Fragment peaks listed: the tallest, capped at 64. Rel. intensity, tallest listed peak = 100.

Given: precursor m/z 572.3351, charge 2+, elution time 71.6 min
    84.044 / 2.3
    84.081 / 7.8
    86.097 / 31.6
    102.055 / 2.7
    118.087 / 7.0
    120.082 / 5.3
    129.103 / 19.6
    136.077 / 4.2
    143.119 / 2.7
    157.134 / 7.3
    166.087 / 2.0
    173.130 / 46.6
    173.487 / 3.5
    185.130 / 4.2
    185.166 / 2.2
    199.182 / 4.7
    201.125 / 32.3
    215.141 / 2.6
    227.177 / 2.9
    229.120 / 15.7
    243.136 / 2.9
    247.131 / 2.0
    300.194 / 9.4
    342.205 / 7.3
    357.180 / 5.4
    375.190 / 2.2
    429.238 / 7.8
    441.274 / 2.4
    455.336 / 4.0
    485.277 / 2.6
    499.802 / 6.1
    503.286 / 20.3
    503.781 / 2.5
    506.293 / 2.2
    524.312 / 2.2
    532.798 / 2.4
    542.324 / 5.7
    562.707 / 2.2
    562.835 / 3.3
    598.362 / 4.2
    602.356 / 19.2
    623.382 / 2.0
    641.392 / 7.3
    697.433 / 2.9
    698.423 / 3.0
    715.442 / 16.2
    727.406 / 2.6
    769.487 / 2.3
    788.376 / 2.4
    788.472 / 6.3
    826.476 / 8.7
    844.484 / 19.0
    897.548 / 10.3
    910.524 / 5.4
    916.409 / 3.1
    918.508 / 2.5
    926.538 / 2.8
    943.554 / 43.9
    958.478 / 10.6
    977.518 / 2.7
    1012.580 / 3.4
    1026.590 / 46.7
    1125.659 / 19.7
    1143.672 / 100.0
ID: SIVEIVKQEV
Certainty: confident
Modified residues: none; Explained intensity: 77%; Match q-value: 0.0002; Protein's organism: Homo sapiens; Precursor neutral mass: 1142.656 Da
Annotated peaks:
ion	m/z
Imm-E-H2O	84.044
Imm-K-NH3	84.081
Imm-L/I	86.097
Imm-E	102.055
y1	118.087
a2	173.130
b2	201.125
int(EI-CO)	215.141
y2-H2O	229.120
int(EI)	243.136
y2	247.131
b3	300.194
int(IVE)	342.205
y3-H2O	357.180
y3	375.190
b4	429.238
int(VEIV)	441.274
y4-H2O	485.277
y4	503.286
b5-H2O	524.312
b5	542.324
y5	602.356
b6-H2O	623.382
b6	641.392
y6-H2O	697.433
y6	715.442
b7	769.487
y7-H2O	826.476
y7	844.484
b8	897.548
y8	943.554
b9	1026.590
precursor	1143.672

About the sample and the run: Species sampled: Homo sapiens. Sample details: run type: fraction series; strain: SK-N-MC expressing HLA-A*02:01; material: cells; health: Ewing sarcoma; treatment: untreated; extract: HLA class I peptides (bb7.2 immunoprecipitation); fraction: 4. Undigested sample; no protease applied. The instrument was Orbitrap Fusion.